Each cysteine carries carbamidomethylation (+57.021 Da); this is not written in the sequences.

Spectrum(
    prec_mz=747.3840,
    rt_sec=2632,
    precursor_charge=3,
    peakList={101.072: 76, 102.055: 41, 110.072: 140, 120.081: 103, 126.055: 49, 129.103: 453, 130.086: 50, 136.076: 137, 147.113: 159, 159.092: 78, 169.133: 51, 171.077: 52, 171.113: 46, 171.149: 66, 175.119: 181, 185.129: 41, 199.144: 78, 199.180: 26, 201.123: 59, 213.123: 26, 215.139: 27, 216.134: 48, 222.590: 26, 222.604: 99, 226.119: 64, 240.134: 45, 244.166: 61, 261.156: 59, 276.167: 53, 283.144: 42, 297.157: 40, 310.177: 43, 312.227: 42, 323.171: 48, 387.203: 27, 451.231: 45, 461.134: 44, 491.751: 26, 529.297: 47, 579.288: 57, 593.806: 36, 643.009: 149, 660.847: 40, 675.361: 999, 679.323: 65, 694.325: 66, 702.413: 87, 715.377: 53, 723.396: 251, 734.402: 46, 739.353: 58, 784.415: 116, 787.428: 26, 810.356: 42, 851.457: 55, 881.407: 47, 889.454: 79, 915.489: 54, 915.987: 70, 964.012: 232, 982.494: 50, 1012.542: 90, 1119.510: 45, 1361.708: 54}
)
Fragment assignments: {"y_18^3+": 675.361, "y_13^2+": 723.396, "y_17^2+": 964.012, "y_1": 175.119, "y_17^3+": 643.009, "y_18^2+": 1012.542, "imm. Q": 101.072, "y_16^2+ isotope": 915.987, "y_15^2+": 851.457, "y_16^2+": 915.489, "y_9": 982.494, "a_1": 102.055, "y_14^2+": 787.428, "y_9^2+": 491.751}
Interpretation: ESPPQQQPPRLPPEVEAGQR
Match probability: 0.90
Chemical formula: C96H154N30O32; Calculated mass: 2239.1345 Da; Error: -2.0 ppm; From protein: Furin (FURIN, P09958); Residues: 684-703

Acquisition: The sample originates from Homo sapiens. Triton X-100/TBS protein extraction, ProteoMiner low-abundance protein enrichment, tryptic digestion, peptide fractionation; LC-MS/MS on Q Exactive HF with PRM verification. Recorded for this sample: material: bladder tissue; method: LC-MS/MS, Q Exactive HF. Digestion was done with trypsin. The fragments were produced by HCD.